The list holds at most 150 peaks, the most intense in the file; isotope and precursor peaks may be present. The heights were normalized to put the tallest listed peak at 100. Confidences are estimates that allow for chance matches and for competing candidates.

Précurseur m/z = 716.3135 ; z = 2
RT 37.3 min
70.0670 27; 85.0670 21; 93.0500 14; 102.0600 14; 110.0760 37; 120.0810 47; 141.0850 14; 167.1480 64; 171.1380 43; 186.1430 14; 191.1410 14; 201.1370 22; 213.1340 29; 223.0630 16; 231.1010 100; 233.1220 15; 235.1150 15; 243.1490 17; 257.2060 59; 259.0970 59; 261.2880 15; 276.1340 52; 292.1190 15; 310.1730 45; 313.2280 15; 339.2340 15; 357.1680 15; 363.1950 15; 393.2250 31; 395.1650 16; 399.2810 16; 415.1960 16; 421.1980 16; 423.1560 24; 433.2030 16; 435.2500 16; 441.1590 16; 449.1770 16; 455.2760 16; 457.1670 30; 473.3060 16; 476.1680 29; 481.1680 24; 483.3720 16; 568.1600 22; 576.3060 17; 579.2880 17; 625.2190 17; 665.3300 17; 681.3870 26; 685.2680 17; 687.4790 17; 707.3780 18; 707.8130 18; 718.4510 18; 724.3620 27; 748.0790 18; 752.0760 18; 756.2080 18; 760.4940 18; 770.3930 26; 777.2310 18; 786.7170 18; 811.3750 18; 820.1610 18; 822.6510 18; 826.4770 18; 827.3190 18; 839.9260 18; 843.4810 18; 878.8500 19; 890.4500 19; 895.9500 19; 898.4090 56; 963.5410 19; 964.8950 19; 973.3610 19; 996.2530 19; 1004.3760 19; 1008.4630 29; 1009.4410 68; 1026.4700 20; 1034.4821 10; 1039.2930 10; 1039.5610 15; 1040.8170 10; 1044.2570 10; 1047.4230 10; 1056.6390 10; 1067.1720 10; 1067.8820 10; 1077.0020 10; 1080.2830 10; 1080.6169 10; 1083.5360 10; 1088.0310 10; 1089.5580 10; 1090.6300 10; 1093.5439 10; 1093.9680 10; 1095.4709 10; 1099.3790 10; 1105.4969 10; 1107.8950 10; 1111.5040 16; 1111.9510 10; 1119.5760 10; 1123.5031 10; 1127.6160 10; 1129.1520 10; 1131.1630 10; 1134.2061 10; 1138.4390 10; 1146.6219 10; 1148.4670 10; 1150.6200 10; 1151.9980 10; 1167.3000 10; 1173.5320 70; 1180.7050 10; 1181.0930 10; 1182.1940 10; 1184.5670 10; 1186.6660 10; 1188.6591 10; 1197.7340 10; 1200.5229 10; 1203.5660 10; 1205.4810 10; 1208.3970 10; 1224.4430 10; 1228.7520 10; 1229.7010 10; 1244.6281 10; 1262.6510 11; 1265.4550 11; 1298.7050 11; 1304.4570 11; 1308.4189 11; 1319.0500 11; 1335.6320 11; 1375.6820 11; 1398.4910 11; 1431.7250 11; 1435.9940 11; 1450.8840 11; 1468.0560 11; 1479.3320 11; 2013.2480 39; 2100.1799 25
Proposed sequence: EEFQSSDGEIKY
Certainty: very strong
Calculated mass: 1430.6202 Da | Mass error: -5.4 ppm | Matched intensity: 19% | Species: Homo sapiens | Precursor neutral mass: 1430.612 Da
Matched peaks: F immonium = 120.0810; a2 = 231.1010; b2 = 259.0970; y2 = 310.1730; parent-NH3^2 = 707.8130; y7 = 811.3750; y8 = 898.4090; y9-H2O = 1008.4630; y9-NH3 = 1009.4410; y9 = 1026.4700; y10 = 1173.5320

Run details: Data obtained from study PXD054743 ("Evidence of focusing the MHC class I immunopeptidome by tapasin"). Source organism: Homo sapiens. Conditions of this sample: strain: LCL 721.220; material: B-lymphoblast cell line; genotype: HLA-B*44:02 with tapasin; extract: MHC class I immunoaffinity purified peptides, acid eluted; fraction: 3. The peptides were analyzed without enzymatic digestion. Which instrument? TripleTOF 5600.